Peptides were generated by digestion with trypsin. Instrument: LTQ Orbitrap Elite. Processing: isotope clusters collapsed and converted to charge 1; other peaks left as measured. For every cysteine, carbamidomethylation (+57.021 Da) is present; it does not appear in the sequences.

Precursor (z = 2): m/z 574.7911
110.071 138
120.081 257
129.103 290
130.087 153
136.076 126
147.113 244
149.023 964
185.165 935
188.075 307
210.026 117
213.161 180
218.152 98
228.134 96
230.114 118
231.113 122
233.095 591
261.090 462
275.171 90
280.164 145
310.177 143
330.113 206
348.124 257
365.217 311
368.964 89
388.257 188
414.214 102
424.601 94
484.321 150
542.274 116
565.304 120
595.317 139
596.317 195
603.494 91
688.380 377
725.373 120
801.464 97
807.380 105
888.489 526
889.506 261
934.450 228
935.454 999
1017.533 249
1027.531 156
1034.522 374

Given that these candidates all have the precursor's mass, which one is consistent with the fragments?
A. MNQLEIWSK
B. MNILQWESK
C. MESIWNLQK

C
b and y ion matches: 2 for A, 2 for B and 9 for C.

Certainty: 99%
Ions assigned:
* 147.11 = y1
* 275.17 = y2
* 388.26 = y3
* 688.38 = y5
* 801.46 = y6
* 888.49 = y7
* 1017.53 = y8
* 261.09 = b2
* 348.12 = b3
* 129.10 = y1-H2O
* 130.09 = y1-NH3
* 330.11 = b3-H2O
* 233.10 = a2
* 414.21 = internal IWN
* 542.27 = internal WNLQ